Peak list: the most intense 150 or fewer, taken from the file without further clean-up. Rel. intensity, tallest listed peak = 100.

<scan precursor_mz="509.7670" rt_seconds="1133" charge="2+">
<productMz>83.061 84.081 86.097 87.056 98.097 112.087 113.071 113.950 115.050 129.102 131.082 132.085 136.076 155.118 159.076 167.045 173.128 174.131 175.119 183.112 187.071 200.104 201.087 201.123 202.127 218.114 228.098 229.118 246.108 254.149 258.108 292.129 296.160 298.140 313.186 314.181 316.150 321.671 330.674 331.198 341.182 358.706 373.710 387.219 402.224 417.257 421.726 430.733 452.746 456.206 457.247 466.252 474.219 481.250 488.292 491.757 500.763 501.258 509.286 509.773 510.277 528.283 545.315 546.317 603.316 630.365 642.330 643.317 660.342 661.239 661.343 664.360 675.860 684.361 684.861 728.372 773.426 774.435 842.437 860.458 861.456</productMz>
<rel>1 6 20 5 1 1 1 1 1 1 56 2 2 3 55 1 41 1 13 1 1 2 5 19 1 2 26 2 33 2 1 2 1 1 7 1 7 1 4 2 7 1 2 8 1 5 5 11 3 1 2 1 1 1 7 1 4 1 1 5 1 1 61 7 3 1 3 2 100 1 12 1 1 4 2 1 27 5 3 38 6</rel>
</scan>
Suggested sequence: SASLDGAK(gg)R - 0.99
Modifications: a diglycine remnant of ubiquitin on K8 | Formula: C40H71N15O16 | Monoisotopic mass: 1017.5203 Da | Share of listed intensity explained: 89% | Bonds covered: 8 of 8 | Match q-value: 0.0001 | Species: Mus musculus | Precursor neutral mass: 1017.519 Da | Order not shown by the fragments: none
Ion assignments:
  175.119 y1
  417.257 y2
  488.292 y3
  545.315 y4
  660.342 y5
  330.674 y5++
  773.426 y6
  387.219 y6++
  860.458 y7
  430.733 y7++
  466.252 y8++
  159.076 b2
  246.108 b3
  474.219 b5
  528.283 y4-NH3
  642.330 y5-H2O
  643.317 y5-NH3
  321.671 y5-H2O++
  421.726 y7-H2O++
  457.247 y8-H2O++
  228.098 b3-H2O
  341.182 b4-H2O
  456.206 b5-H2O
  131.082 a2
  218.114 a3
  500.763 precursor-H2O++
  501.258 precursor-NH3++
  173.128 int SL-CO
  183.112 int SL-H2O
  201.123 int SL
  229.118 int LD
  298.140 int SLD-H2O
  314.181 int AK(gg)
  316.150 int SLD
  86.097 imm. L/I
  112.087 imm. R-NH3
  132.085 a2 isotope
  174.131 int SL-CO isotope
  202.127 int SL isotope
  546.317 y4 isotope
  661.343 y5 isotope
  774.435 y6 isotope
  861.456 y7 isotope

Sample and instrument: Source organism: Mus musculus. Sample conditions: material: macrophages; treatment: interleukin-4; extract: K-ε-GG ubiquitin remnant peptide enrichment. Enzyme: trypsin. These are HCD spectra acquired on Q Exactive.